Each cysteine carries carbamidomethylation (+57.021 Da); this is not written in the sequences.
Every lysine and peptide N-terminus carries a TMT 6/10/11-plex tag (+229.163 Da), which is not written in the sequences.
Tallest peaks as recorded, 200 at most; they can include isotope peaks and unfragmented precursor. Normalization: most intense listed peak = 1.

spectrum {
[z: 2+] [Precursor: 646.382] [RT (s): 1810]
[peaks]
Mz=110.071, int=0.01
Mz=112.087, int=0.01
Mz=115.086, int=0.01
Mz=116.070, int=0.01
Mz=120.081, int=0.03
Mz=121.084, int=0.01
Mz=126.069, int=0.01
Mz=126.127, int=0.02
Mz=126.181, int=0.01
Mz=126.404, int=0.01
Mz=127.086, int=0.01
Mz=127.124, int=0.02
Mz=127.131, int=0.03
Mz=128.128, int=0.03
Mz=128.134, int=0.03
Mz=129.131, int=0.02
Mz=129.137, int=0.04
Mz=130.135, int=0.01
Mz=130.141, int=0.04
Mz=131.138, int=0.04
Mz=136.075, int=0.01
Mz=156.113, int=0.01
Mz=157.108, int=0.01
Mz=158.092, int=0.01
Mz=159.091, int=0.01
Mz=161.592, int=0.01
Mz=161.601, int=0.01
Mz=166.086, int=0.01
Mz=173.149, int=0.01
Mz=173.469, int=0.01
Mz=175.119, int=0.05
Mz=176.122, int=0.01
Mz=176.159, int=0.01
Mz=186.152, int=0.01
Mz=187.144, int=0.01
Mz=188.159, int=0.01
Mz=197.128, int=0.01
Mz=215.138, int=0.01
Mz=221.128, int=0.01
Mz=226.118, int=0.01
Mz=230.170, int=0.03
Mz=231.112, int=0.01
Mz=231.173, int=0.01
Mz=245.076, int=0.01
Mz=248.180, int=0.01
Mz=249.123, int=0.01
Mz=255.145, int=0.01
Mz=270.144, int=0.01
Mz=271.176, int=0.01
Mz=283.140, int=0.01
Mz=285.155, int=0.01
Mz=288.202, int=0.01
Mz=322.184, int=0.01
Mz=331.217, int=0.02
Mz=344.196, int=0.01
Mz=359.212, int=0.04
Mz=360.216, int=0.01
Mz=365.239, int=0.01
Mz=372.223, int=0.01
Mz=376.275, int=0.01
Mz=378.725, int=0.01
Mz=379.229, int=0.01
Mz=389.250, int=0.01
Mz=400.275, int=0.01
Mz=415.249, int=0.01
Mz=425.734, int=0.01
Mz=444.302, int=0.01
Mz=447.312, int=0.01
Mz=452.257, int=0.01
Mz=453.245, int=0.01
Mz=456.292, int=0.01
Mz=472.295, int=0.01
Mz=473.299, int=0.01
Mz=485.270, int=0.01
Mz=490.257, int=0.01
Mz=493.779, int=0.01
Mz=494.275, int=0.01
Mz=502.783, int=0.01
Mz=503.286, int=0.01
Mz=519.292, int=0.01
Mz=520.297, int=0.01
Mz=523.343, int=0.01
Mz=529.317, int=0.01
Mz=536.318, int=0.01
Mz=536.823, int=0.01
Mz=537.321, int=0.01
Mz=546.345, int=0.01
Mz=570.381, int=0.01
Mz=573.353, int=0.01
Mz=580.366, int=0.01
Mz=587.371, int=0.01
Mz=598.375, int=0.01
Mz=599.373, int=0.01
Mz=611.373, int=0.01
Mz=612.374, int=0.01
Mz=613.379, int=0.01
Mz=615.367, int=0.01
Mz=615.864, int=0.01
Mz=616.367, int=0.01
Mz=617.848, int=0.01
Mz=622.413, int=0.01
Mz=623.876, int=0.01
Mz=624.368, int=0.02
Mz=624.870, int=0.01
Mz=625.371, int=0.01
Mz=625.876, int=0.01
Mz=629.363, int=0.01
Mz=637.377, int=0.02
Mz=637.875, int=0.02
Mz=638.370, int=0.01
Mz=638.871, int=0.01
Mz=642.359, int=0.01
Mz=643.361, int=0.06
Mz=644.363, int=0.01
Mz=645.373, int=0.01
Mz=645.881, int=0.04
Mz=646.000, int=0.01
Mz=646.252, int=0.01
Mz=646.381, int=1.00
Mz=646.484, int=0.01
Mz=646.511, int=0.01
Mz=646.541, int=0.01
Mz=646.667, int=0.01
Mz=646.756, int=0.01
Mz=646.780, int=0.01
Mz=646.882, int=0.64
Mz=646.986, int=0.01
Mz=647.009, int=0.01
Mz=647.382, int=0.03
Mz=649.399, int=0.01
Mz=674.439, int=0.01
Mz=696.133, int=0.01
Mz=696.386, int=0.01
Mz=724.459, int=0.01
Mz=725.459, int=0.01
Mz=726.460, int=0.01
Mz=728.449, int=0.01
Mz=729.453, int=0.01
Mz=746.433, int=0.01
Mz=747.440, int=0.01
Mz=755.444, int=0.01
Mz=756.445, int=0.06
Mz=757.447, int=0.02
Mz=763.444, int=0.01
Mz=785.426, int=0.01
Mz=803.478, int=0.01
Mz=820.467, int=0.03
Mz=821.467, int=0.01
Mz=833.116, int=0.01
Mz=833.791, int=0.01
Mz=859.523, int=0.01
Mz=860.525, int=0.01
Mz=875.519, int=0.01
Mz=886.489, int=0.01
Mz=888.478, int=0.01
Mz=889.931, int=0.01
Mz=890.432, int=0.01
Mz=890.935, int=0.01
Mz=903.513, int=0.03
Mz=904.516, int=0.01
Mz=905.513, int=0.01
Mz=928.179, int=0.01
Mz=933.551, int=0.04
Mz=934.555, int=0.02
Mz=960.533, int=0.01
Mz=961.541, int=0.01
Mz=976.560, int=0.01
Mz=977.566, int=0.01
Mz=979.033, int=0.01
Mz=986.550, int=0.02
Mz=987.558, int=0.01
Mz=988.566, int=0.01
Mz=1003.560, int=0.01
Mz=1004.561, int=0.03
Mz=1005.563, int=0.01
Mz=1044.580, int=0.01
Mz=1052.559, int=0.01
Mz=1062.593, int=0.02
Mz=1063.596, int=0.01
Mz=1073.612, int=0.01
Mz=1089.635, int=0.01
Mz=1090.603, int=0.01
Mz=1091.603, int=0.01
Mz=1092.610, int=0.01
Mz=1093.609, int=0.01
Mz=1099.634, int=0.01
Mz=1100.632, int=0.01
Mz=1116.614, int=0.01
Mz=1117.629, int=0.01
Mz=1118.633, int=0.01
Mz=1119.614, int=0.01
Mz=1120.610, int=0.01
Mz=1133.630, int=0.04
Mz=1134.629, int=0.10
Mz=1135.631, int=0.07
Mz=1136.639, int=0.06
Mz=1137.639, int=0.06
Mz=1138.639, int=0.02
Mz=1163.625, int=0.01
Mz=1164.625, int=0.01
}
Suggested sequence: ELGNIFTLR
Confidence in the match: firm
PTMs: only the fixed ones; Elemental formula: C56[13C]4H99N14[15N]O16; Calculated mass: 1290.7499 Da; Bond coverage: 8 of 8; Protein match: Putative 2 iron, 2 sulfur cluster binding protein (CTHT_0047550, G0S9X8); Protein's organism: Chaetomium thermophilum; Neutral mass: 1290.749 Da; Stretches of unproven order: none
Ions assigned:
- 112.087: immonium R-NH3
- 120.081: immonium F
- 121.084: immonium F 13C
- 126.127: reporter
- 127.124: reporter
- 127.131: reporter
- 128.128: reporter
- 128.134: reporter
- 129.131: reporter
- 129.137: reporter
- 130.135: reporter
- 130.141: reporter
- 131.138: reporter
- 157.108: y1-H2O
- 158.092: y1-NH3
- 175.119: y1
- 176.122: y1 13C
- 187.144: int(TL-CO)
- 197.128: int(TL-H2O)
- 215.138: int(TL)
- 221.128: int(FT-CO)
- 230.170: intact tag
- 231.112: int(FT-H2O)
- 231.173: intact tag 13C
- 249.123: int(FT)
- 271.176: y2-NH3
- 285.155: int(LGN)
- 288.202: y2
- 331.217: a1
- 359.212: b1
- 360.216: b1 13C
- 372.223: y3-NH3
- 389.250: y3
- 444.302: a2
- 472.295: b2
- 473.299: b2 13C
- 519.292: y4-NH3
- 520.297: y4-NH3 13C
- 529.317: b3
- 536.318: y4
- 537.321: y4 13C
- 615.367: a4
- 616.367: a4 13C
- 637.377: precursor-H2O^2+
- 637.875: precursor-H2O^2+ 13C
- 638.370: precursor-H2O^2+ 13C2
- 638.871: precursor-H2O^2+ 13C3
- 643.361: b4
- 644.363: b4 13C
- 646.381: precursor^2+
- 649.399: y5
- 728.449: a5
- 729.453: a5 13C
- 756.445: b5
- 757.447: b5 13C
- 763.444: y6
- 820.467: y7
- 821.467: y7 13C
- 875.519: a6
- 886.489: b6-NH3
- 903.513: b6
- 904.516: b6 13C
- 905.513: b6 13C2
- 933.551: y8
- 934.555: y8 13C
- 976.560: a7
- 977.566: a7 13C
- 986.550: b7-H2O
- 987.558: b7-H2O 13C
- 988.566: b7-H2O 13C2
- 1004.561: b7
- 1005.563: b7 13C
- 1099.634: b8-H2O
- 1100.632: b8-H2O 13C

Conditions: This one is from Thermochaetoides thermophila. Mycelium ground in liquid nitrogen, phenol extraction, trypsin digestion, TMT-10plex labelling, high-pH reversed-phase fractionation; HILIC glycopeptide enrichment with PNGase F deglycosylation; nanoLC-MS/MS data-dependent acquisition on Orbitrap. Recorded for this sample: strain: CGMCC 3.17990; material: mycelium; medium: CCM medium; time: 3 days growth; temperature: 30, 50 and 55 °C mixed in one TMT set; fraction: 3. Digested with trypsin. Measured on Q Exactive Plus (HCD).